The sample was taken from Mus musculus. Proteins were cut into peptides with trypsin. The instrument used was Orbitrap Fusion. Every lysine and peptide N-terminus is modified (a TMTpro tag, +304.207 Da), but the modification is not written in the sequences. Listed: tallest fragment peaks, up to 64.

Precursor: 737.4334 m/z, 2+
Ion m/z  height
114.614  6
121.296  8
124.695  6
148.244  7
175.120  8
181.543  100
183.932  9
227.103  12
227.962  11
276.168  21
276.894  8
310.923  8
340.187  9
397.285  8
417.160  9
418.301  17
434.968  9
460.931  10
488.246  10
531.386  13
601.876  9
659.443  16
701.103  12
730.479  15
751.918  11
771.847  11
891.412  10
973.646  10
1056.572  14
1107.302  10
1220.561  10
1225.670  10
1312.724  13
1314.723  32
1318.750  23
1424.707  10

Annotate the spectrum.
ion	m/z
y1	175.120
y2	276.168
int. PEL	340.187
b1	418.301
b2	531.386
b3	659.443
b4	730.479
y9	1056.572

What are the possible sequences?
1. LLQAPELETR: 99%

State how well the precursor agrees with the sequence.
The error is -0.1 ppm relative to the theoretical m/z of 737.4334.

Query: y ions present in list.
y1, y2 and y9.